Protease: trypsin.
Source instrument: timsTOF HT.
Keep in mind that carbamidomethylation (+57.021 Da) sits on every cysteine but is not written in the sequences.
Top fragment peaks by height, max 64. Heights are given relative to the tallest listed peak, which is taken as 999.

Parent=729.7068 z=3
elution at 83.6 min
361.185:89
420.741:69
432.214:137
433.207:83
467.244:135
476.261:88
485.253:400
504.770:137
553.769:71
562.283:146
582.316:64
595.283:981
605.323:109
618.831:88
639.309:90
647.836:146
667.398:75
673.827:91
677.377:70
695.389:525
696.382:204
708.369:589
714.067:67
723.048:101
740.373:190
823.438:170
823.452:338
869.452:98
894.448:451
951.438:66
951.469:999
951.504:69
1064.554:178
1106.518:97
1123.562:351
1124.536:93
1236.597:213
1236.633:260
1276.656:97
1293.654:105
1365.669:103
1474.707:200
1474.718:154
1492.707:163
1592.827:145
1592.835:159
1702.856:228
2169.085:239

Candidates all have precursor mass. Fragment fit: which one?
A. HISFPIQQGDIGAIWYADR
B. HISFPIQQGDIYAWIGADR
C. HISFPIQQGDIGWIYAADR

Answer: C
Series b and y, matched ions: 18 for A, 16 for B and 23 for C.

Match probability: 0.99
Fragment annotation: 951.469 -> y_8 | 595.283 -> y_5 | 708.369 -> y_6 | 695.389 -> b_6 | 894.448 -> y_7 | 485.253 -> b_4 | 1123.562 -> b_10 | 823.452 -> b_7 | 1236.633 -> b_11 | 1702.856 -> y_15 | 1236.597 -> y_11 | 1474.707 -> y_13-H2O | 740.373 -> b_13++ | 1064.554 -> y_9 | 1492.707 -> y_13 | 562.283 -> b_10++ | 1592.827 -> b_14 | 432.214 -> y_4 | 504.770 -> b_9++ | 467.244 -> b_4-H2O | 1293.654 -> b_12 | 869.452 -> b_15-H2O++ | 1106.518 -> b_10-NH3 | 1276.656 -> b_12-NH3 | 673.827 -> y_12-H2O++ | 639.309 -> int. PIQQGD | 361.185 -> y_3 | 476.261 -> b_8++ | 618.831 -> b_11++ | 667.398 -> a_6 | 553.769 -> b_10-NH3++ | 677.377 -> b_6-H2O | 951.504 -> b_8